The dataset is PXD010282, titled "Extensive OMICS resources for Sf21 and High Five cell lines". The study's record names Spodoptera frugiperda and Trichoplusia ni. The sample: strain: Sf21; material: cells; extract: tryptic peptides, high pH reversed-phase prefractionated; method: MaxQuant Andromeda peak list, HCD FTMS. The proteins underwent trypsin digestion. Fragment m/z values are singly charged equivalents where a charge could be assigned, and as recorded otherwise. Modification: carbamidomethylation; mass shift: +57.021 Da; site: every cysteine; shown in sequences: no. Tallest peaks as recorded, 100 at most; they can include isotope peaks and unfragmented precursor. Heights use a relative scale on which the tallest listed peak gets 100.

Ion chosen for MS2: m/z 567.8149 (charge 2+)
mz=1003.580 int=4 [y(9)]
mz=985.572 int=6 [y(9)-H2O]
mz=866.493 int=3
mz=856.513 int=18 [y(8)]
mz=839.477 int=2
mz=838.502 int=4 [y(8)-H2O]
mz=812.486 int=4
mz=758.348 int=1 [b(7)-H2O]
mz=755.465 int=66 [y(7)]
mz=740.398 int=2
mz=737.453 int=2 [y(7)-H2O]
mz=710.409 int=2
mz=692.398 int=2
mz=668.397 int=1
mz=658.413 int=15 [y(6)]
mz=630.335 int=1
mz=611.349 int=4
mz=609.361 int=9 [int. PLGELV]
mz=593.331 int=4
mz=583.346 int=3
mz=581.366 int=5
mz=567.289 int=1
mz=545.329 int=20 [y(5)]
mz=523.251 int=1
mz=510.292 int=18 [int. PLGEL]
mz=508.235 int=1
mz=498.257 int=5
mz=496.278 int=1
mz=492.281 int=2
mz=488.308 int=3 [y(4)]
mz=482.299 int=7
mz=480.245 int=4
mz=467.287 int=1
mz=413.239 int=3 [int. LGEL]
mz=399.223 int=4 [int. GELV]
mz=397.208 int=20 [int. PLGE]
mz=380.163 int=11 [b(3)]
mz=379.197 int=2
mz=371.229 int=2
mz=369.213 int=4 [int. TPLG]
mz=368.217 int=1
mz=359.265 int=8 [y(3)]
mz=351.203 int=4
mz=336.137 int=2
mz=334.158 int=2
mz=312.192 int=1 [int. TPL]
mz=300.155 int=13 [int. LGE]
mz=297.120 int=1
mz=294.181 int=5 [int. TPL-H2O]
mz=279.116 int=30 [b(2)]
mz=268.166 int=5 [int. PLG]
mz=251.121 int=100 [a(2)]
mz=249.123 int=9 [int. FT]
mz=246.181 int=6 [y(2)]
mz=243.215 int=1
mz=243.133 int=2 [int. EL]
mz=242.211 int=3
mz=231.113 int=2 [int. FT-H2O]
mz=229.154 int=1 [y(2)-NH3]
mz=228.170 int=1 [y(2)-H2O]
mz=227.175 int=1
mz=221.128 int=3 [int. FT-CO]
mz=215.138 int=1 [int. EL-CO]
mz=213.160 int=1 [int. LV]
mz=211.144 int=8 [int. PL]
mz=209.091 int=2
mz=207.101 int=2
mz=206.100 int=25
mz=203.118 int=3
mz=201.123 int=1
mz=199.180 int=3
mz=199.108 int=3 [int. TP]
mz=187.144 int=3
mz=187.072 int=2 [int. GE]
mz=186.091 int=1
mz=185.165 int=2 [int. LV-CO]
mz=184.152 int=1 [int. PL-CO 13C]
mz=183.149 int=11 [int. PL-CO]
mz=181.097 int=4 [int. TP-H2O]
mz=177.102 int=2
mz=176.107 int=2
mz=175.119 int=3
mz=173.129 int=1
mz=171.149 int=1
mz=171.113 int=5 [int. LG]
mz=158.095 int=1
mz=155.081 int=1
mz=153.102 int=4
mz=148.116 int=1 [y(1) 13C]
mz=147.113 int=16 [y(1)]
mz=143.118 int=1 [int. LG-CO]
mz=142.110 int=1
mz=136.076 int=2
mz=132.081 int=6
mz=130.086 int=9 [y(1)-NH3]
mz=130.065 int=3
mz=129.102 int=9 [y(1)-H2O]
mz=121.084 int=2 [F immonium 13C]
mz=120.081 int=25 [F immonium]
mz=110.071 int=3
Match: MFTPLGELVK (prob. 0.99)
PTMs: none; Calculated mass: 1133.6155 Da; Precursor error: -0.2 ppm; Intensity explained: 77%; Backbone bonds with an ion: 9 of 9; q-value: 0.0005; Observed mass: 1133.615 Da; Order not shown by the fragments: none